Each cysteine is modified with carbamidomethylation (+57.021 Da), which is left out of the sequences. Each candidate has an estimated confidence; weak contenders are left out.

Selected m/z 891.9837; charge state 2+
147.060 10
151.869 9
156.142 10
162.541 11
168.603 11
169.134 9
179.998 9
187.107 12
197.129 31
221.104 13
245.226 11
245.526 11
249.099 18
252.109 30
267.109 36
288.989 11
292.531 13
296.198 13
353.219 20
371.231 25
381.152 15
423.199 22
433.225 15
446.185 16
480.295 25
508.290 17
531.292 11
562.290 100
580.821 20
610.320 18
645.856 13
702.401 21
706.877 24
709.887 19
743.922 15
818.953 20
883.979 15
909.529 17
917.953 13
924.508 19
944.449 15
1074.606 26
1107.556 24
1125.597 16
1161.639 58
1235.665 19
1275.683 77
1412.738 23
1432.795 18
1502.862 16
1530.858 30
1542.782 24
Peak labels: {"1074.606": "y10", "1161.639": "y11 +S", "1275.683": "y12 +N", "1412.738": "y13 +H", "706.877": "y13(2+)", "371.231": "b3 +LKE", "508.290": "b4 +H", "1107.556": "b10", "1235.665": "b11 +K", "1530.858": "b14 +PVV", "353.219": "b3-H2O", "480.295": "a4", "1502.862": "a14", "296.198": "internal PVV", "381.152": "internal EHN"}
Peptide: LKEHNSGANRKPVVSF - probable
Modified residues: none
Elemental formula: C78H127N25O23
Precursor error: -0.5 ppm
Share of listed intensity explained: 38%
Protein's organism: Caenorhabditis elegans
Precursor neutral mass: 1781.953 Da

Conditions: Source species: Caenorhabditis elegans. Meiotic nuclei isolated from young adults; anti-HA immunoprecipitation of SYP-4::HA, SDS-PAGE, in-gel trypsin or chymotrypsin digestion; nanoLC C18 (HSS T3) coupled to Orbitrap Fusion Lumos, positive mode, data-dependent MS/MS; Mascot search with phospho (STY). Conditions of this sample: strain: syp-4::ha(ie29); gfp::cosa-1(meIs8); genotype: HA-tagged SYP-4, GFP-tagged COSA-1; material: meiotic nuclei from germline; time: young adult (48 hours after L1); medium: peptone-enriched nematode growth medium with E. coli OP50; treatment: bait: anti-HA antibody (SYP-4::HA); extract: anti-HA immunoprecipitation, in-gel digestion. Proteins were subjected to digestion with chymotrypsin.